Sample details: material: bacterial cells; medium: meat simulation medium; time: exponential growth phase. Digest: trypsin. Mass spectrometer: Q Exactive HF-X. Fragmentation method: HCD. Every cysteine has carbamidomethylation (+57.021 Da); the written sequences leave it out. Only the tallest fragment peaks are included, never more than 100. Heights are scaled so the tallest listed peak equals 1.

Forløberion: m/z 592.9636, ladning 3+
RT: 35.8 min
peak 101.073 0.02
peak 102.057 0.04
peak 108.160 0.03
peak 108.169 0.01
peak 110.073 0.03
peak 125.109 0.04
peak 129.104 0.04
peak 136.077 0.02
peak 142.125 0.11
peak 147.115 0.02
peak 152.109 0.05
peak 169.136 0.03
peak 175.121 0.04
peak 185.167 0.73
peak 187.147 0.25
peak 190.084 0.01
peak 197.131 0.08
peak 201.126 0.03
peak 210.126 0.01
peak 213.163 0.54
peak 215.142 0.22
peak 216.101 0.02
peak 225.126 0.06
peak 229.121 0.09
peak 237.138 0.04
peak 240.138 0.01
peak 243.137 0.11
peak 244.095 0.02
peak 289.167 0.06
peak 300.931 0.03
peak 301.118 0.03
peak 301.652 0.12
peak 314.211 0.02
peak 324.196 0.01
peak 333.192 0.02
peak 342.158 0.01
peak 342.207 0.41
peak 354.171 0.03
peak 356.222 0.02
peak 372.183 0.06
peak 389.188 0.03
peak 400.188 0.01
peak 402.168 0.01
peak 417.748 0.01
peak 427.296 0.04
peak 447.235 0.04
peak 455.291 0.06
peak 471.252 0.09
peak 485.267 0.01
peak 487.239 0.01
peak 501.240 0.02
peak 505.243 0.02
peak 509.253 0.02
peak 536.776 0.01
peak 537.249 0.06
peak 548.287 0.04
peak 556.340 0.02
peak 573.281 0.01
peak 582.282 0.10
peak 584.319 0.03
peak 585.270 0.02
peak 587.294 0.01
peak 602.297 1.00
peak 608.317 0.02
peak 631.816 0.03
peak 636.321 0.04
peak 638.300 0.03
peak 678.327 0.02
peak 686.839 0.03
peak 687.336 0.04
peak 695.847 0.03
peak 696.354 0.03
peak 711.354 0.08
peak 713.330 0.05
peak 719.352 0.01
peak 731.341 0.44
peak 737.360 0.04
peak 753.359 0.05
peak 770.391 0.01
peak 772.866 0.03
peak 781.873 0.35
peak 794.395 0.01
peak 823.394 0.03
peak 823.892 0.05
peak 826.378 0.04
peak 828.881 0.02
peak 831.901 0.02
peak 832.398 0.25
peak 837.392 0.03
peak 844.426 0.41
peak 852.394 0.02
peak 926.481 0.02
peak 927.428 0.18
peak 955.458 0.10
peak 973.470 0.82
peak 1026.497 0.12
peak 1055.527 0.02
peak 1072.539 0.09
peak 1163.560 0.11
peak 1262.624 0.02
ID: LTGN(+0.98)QVHVTDYTNASR (0.98)
Molecular formula: C74H117N23O28
Calculated mass: 1775.8438 Da
Mass error: +14.1 ppm
Intensity explained: 27%
Backbone bonds with an ion: 14 of 15
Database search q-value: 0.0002
Explained peaks:
101.073: imm(Q)
110.073: imm(H)
136.077: imm(Y)
175.121: y(1)
187.147: a(2)
197.131: b(2)-H2O
215.142: b(2)
301.118: GN(+0.98)Q internal
333.192: y(3)
400.188: GN(+0.98)QV internal
402.168: TGN(+0.98)Q internal
447.235: y(4)
505.243: y(9)-NH3^2
548.287: y(5)
573.281: y(10)-H2O^2
582.282: y(10)^2
631.816: y(11)^2
686.839: y(12)-H2O^2
687.336: y(12)-NH3^2
695.847: y(12)^2
696.354: y(12)^2+i
711.354: y(6)
753.359: y(13)^2
772.866: y(14)-H2O^2
781.873: y(14)^2
823.394: y(15)-H2O^2
823.892: y(15)-NH3^2
826.378: y(7)
832.398: y(15)^2
927.428: y(8)
1026.497: y(9)
1163.560: y(10)
1262.624: y(11)